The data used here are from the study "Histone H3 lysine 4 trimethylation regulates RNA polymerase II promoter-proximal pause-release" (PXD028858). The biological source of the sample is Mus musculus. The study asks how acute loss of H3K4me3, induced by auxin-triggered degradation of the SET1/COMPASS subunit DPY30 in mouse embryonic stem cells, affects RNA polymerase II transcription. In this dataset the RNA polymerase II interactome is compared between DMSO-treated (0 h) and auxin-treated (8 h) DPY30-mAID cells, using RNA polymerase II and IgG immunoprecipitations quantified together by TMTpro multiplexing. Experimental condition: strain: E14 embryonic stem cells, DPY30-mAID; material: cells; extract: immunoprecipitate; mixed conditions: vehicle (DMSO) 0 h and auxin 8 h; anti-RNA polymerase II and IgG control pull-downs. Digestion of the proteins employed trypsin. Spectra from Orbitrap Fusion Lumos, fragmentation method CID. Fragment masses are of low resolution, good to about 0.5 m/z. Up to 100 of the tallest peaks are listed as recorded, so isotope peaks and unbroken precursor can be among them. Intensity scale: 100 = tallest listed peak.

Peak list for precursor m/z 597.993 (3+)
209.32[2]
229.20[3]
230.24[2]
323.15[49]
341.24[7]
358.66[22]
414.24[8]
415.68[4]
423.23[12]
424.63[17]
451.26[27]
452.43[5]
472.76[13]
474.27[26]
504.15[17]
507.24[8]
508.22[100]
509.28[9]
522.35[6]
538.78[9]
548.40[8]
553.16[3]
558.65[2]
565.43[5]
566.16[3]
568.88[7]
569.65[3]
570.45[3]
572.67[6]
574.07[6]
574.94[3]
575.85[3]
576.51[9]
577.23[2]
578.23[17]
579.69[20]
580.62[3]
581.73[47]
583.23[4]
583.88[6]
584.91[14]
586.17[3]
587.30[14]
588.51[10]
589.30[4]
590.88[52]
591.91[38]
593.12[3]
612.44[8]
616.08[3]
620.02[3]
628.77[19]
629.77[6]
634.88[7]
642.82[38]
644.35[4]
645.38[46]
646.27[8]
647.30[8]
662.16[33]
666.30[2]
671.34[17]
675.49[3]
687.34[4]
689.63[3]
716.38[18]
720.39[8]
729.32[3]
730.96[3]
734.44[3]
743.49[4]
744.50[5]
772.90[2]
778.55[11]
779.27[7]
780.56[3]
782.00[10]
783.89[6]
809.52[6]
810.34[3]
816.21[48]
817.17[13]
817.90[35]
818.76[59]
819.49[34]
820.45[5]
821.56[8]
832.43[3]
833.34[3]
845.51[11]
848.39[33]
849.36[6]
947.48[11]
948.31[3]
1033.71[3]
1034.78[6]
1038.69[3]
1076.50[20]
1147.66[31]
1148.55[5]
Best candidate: [+304.2071]-NGDAWVEAHGK[+304.2071] [0.99]
PTMs: a TMTpro tag on the N-terminus and a TMTpro tag on K11
Share of listed intensity explained: 45%
Taxon: Mus musculus
Observed mass: 1790.957 Da
Cleavage: one end was not made by the enzyme
Order not fixed by the main ion series: G2-W5
Fragment matches: y3^2 (323.15); y4^2 (358.66); y5-18^2 (414.24); y5^2 (423.23); b5^2 (424.63); y1 (451.26); y1 13C (452.43); y6^2 (472.76); b6^2 (474.27); y2 (508.22); y2 13C (509.28); b7^2 (538.78); b9^2 (642.82); y3 (645.38); y3 13C (646.27); b4 or b10-18^2 (662.16); b10^2 (671.34); y10^2 (687.34); y4 (716.38); y5 (845.51); b5 (848.39); b5 13C (849.36); b6 (947.48); b6 13C (948.31); b7 (1076.50); b8 (1147.66); b8 13C (1148.55)